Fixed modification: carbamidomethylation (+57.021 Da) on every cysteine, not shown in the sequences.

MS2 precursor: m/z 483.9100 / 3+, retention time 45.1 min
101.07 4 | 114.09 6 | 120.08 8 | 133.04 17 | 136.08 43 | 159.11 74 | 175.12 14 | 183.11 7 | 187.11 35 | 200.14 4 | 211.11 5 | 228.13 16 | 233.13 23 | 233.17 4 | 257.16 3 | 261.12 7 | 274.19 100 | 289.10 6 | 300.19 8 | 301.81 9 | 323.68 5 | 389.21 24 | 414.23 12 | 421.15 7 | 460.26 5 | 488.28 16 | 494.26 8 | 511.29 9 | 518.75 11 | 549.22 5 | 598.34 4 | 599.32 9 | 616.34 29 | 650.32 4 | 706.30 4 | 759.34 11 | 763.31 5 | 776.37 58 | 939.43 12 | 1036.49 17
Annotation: {"y1 +R": 175.12, "y2 +V": 274.19, "y3 +D": 389.21, "y4 +V": 488.28, "y5 +Q": 616.34, "y6 +C": 776.37, "y7 +Y": 939.43, "y8 +P": 1036.49, "y8^2": 518.75, "b2 +SV": 187.11, "b3 +L": 300.19, "b4 +N": 414.23, "b5 +P": 511.29, "y2-17": 257.16, "y5-17": 599.32, "y6-17": 759.34, "b5-17": 494.26, "a2": 159.11, "int LN-28": 200.14, "int LN": 228.13, "int PY-28": 233.13, "int PY": 261.12, "int CQ": 289.10, "int PYC": 421.15, "int PYCQ": 549.22, "int PYCQVD": 763.31, "immonium Q": 101.07, "immonium C(cam)": 133.04, "immonium Y": 136.08}
Rank 1: SVLNPYCQVDVR (99%)
Theoretical neutral mass: 1448.7082 Da | Share of listed intensity explained: 91% | Bonds covered: 10 of 11 | Protein: Protein transport protein SEC23 (SMACR_04008, A0A8S8ZPE0) | Residues: 69-80 | Species: Sordaria macrospora | Observed mass: 1448.708 Da

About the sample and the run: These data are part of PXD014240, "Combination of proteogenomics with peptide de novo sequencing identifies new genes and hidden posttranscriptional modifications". The sample derives from Sordaria macrospora. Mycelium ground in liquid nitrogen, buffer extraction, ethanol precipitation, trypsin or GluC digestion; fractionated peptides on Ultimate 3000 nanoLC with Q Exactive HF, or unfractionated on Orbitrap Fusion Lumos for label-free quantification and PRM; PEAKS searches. The digest was prepared with trypsin.